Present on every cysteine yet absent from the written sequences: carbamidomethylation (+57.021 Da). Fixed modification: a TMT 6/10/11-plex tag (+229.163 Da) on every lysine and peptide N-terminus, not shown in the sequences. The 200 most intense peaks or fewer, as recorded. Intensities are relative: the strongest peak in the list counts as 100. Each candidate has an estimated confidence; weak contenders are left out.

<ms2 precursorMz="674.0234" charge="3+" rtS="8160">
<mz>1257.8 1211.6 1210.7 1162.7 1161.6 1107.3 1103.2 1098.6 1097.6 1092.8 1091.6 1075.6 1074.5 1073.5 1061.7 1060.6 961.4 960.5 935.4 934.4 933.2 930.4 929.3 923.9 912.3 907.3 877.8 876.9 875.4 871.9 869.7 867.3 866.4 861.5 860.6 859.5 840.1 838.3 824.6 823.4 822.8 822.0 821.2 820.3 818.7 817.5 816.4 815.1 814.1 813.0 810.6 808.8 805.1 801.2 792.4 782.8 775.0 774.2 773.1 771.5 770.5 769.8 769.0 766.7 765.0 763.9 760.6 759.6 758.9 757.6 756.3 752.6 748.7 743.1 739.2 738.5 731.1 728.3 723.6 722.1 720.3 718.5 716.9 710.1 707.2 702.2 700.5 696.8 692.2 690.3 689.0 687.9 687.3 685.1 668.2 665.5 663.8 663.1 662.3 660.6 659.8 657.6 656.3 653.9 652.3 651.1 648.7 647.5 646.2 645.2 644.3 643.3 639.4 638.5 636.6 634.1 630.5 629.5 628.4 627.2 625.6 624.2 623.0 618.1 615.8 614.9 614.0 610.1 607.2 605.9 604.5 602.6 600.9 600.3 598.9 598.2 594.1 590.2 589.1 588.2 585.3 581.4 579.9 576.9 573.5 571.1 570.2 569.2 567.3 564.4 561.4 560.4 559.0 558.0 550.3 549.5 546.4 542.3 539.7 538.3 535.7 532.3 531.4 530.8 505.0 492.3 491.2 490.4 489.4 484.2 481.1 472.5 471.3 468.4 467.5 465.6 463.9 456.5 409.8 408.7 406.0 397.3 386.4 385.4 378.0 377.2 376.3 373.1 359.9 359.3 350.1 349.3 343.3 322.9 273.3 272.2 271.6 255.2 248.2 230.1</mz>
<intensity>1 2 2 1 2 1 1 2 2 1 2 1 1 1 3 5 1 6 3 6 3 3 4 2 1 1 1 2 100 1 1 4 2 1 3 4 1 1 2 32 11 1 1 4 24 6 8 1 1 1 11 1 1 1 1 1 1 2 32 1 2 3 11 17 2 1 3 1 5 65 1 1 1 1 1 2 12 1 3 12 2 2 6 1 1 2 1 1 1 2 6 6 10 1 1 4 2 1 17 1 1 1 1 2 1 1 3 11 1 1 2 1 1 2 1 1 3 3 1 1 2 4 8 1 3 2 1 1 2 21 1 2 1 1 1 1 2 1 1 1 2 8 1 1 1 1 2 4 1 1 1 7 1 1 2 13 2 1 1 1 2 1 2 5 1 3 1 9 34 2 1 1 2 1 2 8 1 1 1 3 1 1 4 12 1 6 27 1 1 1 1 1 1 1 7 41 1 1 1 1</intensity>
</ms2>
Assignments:
y2: 272.2
y3: 385.4
y5: 644.3
y7: 859.5
y8: 960.5
y12(2+): 687.9
b2: 492.3
b6: 816.4
b7(2+): 465.6
b8: 1060.6
b9(2+): 581.4
b12(2+): 769.0
b13(2+): 818.7
b14(2+): 875.4
y3 13C: 386.4
y5 13C: 645.2
y8 13C: 961.4
b8 13C: 1061.7
Leading candidate: DFPGAVLMTTNCVIPR
Posterior probability: 0.90
Mods: only the fixed ones
Formula: C86[13C]4H147N22[15N]O25S2
Neutral mass: 2019.048 Da

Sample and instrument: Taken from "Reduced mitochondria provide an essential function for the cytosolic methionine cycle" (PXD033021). Organism: Paratrimastix pyriformis. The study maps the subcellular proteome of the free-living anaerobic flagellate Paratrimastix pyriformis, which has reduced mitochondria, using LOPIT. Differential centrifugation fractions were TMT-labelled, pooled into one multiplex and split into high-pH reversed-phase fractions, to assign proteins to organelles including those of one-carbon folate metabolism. Sample details: material: cells; tmt channels: differential centrifugation subcellular fractions (LOPIT). Proteins were proteolysed with trypsin. Tandem mass spectra were obtained on Orbitrap Fusion by means of CID fragmentation. Expect fragment mass errors of up to 0.5 m/z.